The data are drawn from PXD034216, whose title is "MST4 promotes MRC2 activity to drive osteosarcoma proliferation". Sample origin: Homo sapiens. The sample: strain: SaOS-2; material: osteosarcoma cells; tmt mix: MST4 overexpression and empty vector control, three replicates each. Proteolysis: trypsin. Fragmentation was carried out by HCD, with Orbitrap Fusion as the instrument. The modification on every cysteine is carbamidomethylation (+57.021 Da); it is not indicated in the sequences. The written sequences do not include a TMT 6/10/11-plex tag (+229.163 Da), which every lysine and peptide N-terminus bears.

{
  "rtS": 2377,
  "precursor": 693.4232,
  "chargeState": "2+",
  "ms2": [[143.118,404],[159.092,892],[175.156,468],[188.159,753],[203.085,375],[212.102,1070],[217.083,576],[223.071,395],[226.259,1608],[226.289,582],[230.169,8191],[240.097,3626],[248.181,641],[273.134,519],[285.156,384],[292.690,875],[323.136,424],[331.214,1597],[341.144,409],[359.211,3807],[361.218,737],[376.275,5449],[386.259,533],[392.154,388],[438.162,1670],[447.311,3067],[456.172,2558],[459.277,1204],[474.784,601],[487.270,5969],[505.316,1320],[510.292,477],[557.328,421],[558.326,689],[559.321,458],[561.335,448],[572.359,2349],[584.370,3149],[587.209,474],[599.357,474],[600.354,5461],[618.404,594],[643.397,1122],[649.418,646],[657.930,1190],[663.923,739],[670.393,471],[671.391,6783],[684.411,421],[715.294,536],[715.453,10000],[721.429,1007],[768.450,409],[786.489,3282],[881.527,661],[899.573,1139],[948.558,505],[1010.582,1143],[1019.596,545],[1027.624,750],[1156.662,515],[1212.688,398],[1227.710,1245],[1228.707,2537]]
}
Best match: EQLAPLEK [firm]
Elemental formula: C57[13C]8H110N12[15N]2O18
Monoisotopic mass: 1384.8332 Da
Explained intensity: 59%
Bonds covered: 7 of 7
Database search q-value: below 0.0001
Species: Homo sapiens
Residues whose order the peaks leave open: none
Annotation: y4 = 715.45 | tag ion = 230.17 | b4 = 671.39 | b2 = 487.27 | b3 = 600.35 | y1 = 376.28 | b1 = 359.21 | y5 = 786.49 | a3 = 572.36 | a1 = 331.21 | y2 = 505.32 | a2 = 459.28 | y6 = 899.57 | a4 = 643.40 | y7 = 1027.62 | b6 = 881.53 | y3 = 618.40 | parent-H2O 2+ = 684.41 | b5 = 768.45